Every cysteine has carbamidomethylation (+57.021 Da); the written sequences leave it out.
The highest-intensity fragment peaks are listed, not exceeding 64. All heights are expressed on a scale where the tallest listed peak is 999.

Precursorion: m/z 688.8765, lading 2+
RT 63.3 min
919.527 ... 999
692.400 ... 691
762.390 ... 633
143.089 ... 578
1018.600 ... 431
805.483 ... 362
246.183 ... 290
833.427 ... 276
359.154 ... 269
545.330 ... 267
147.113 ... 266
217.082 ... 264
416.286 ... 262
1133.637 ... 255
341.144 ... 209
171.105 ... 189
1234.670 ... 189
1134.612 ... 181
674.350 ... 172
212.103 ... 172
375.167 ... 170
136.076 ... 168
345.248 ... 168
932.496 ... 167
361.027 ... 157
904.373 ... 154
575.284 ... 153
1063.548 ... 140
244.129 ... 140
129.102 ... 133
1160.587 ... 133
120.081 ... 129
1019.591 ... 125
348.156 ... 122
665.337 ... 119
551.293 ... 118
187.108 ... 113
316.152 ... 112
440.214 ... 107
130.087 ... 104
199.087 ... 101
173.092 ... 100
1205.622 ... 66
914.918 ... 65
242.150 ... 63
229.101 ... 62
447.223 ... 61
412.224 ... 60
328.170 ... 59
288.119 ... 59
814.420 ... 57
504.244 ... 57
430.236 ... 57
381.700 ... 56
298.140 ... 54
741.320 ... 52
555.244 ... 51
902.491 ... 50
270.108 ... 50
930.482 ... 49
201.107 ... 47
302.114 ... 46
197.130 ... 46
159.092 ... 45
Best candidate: AATDVNLFEAVVK
Estimated probability: 0.99
Precursor mass error: +2.7 ppm
Matched intensity: 57%
Bonds covered: 11 of 12
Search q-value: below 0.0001
Observed mass: 1375.738 Da
Peak annotations:
imm. F: 120.08
y1-H2O: 129.10
y1-NH3: 130.09
y1: 147.11
internal-AT: 173.09
internal-TD: 217.08
b3: 244.13
y2: 246.18
internal-ATD-H2O: 270.11
internal-ATD: 288.12
internal-TDV-H2O: 298.14
internal-TDV: 316.15
b4-H2O: 341.14
y3: 345.25
internal-FEA: 348.16
b4: 359.15
y4: 416.29
b5-H2O: 440.21
internal-FEAV: 447.22
internal-NLFE: 504.24
y5: 545.33
b6-NH3: 555.24
y6: 692.40
y7: 805.48
b8-H2O: 814.42
y8-NH3: 902.49
y8: 919.53
y9: 1018.60
y10: 1133.64
y11: 1234.67
Probably co-isolated: WDLDPNYPMVAPNYAAAR [z=3] - b2 302.11, y5 551.29, y6 665.34, b6 741.32, y7 762.39, y8 833.43, y9 932.50, y11 1160.59

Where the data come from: The origin of the sample is Brucella abortus. Experimental condition: strain: 104-M; material: cells. The protease here was trypsin. Recorded on Q Exactive.